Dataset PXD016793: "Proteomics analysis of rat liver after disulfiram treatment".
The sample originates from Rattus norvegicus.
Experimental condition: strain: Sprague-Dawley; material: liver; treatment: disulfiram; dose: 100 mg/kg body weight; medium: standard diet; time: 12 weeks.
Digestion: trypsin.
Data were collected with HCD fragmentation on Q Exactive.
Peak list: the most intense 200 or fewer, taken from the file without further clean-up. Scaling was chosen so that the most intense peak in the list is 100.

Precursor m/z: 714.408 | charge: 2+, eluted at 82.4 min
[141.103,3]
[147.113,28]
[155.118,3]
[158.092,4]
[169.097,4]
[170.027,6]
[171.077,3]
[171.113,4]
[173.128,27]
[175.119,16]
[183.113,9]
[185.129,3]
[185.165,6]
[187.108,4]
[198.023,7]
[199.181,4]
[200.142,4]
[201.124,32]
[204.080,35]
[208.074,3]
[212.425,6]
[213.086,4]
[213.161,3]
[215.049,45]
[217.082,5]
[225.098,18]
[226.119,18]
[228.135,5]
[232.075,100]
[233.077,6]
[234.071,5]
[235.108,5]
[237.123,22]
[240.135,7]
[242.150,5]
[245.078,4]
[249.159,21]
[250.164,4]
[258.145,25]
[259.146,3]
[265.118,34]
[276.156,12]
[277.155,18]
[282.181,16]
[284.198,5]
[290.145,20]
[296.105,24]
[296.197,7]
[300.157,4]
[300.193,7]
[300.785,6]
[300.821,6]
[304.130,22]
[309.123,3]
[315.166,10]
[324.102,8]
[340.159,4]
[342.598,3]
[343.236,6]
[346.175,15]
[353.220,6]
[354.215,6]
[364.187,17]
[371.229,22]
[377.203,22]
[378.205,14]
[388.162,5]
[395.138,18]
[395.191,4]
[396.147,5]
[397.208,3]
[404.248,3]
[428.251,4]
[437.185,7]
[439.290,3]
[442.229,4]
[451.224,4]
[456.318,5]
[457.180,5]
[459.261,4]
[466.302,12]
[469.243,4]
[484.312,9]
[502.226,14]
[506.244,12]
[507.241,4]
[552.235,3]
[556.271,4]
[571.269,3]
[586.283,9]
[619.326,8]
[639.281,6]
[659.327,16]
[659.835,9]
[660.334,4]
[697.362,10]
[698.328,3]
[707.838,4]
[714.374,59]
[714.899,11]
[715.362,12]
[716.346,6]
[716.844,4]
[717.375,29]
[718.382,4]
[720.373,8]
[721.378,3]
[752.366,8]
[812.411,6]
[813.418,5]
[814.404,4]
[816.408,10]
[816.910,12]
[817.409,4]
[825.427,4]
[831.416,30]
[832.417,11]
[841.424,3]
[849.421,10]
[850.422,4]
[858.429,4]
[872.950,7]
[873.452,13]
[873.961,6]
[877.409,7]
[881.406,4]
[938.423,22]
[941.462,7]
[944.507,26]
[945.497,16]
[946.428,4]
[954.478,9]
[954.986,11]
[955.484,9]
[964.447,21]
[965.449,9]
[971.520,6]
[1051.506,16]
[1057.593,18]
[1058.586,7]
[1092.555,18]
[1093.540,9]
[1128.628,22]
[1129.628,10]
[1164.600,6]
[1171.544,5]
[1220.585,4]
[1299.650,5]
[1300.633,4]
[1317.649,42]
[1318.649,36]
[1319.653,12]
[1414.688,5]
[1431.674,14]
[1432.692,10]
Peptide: LSVALINPTDKEK (99%)
Modified residues: none
Calculated mass: 1426.8031 Da
Intensity explained: 23%
Bond coverage: 9 of 12
Protein: Protein 4.2 (Epb42, A6HPL9)
Location: 491-503
Measured neutral mass: 1426.801 Da
Stretches of unproven order: L1-S2, P8-D10
Annotation:
mz,ion
147.113,y1
173.128,a2
183.113,b2-H2O
201.124,b2
258.145,y2-H2O
259.146,y2-H2O isotope
276.156,y2
282.181,b3-H2O
284.198,VAL internal
300.193,b3
343.236,a4
353.220,b4-H2O
371.229,b4
404.248,y3
442.229,PTDK internal
456.318,a5
466.302,b5-H2O
484.312,b5
571.269,PTDKE internal
717.375,y6
718.382,y6 isotope
814.404,y7-NH3
831.416,y7
832.417,y7 isotope
944.507,y8
1057.593,y9
1128.628,y10
1129.628,y10 isotope
Probably mixed in: AC(cam)YLSINPQKDETLETEK [z=3] - b2 232.075, y3 377.203, b3 395.138, y4 506.244, y5 619.326, y6 720.373, y7 849.421, y8 964.447, y11 1317.649